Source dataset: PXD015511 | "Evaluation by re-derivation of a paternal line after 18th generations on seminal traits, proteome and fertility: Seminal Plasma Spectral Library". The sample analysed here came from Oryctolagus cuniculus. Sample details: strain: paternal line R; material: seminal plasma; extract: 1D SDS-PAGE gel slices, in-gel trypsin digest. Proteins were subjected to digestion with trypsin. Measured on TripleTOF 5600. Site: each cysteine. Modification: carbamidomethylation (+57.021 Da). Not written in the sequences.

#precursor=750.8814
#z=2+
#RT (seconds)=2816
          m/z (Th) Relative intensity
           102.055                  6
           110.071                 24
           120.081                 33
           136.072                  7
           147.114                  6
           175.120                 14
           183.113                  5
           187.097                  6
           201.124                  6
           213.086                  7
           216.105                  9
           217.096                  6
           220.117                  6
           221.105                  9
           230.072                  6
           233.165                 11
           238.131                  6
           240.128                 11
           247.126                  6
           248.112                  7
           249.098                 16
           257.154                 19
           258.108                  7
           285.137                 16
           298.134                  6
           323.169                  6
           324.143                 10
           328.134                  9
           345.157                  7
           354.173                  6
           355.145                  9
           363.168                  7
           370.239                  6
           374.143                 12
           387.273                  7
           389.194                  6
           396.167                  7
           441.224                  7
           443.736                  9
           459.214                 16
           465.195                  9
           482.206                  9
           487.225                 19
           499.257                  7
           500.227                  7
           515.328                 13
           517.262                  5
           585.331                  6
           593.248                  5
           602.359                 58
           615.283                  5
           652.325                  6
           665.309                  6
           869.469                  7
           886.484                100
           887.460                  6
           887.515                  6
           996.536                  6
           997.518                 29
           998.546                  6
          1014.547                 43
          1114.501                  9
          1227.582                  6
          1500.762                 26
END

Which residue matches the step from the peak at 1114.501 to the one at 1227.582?
It works out to 113.081, which fits leucine or isoleucine (L/I) (residue mass 113.084).

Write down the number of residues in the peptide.
A total of 12 residues.

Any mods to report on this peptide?
Yes, it bears cyclisation to pyroglutamate on the N-terminus.

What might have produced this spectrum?
[-17.0265]-QDFIQHFSQIVR
Conf.: 99%
Runners-up: none in contention

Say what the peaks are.
Imm-H at 110.071 | Imm-F at 120.081 | y1 at 175.120 | int HF at 285.137 | int FSQ-H2O at 345.157 | int FSQ at 363.168 | y3-NH3 at 370.239 | y3 at 387.273 | b4 at 487.225 | y8-NH3(2+) at 499.257 | int QHFS at 500.227 | y4 at 515.328 | y5-NH3 at 585.331 | y5 at 602.359 | b5 at 615.283 | y7-NH3 at 869.469 | y7 at 886.484 | y8-H2O at 996.536 | y8-NH3 at 997.518 | y8 at 1014.547 | b9 at 1114.501 | b10 at 1227.582 | precursor at 1500.762

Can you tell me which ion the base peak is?
The signal at m/z 886.484 corresponds to y7, namely the last 7 residues (HFSQIVR), charge 1+.

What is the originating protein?
Farnesyl pyrophosphate synthase (FDPS, A0A5F9CTH8), residues 67 to 78.

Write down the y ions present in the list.
y1, y3, y4, y5, y7 and y8.

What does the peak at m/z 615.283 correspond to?
The peak at m/z 615.283 is b5: the first 5 residues (QDFIQ), charge 1+.